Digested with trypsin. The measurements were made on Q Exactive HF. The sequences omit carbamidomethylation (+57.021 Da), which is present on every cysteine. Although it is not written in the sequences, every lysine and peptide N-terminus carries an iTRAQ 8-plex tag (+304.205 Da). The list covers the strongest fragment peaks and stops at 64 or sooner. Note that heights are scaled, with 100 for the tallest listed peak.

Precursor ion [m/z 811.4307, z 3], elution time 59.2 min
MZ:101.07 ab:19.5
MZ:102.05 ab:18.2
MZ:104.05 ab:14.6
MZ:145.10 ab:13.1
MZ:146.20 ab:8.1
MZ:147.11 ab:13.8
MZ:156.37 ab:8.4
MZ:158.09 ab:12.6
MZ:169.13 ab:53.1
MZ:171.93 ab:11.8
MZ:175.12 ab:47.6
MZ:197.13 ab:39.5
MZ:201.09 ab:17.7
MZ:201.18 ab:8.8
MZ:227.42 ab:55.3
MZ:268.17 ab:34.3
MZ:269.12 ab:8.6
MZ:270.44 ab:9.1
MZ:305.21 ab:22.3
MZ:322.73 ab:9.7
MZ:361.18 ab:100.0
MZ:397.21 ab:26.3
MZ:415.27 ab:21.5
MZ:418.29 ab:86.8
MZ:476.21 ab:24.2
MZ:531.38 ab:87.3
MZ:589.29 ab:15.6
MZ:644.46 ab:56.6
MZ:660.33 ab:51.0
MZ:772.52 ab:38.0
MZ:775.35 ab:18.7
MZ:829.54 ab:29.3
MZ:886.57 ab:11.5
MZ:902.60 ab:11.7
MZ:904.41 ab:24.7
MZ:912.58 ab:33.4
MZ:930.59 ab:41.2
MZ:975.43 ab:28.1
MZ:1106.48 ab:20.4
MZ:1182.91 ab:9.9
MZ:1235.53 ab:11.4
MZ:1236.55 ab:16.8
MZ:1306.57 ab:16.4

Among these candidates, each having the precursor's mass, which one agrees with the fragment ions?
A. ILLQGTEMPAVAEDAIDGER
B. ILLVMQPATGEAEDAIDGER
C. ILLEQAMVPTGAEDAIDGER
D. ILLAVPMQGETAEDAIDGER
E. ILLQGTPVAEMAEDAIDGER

ILLQGTPVAEMAEDAIDGER, labeled E. Compare the matched b and y ions: 14 for A, 11 for B, 11 for C, 11 for D and 17 for E.

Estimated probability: 90%
Assigned peaks:
175.12 → y1
361.18 → y3
476.21 → y4
589.29 → y5
660.33 → y6
775.35 → y7
904.41 → y8
975.43 → y9
1106.48 → y10
1235.53 → y11
1306.57 → y12
418.29 → b1
531.38 → b2
644.46 → b3
772.52 → b4
829.54 → b5
930.59 → b6
158.09 → y1-17
912.58 → b6-18
902.60 → a6
169.13 → int PV-28
197.13 → int PV
201.09 → int AE
268.17 → int PVA
397.21 → int PVAE
101.07 → imm Q
102.05 → imm E
104.05 → imm M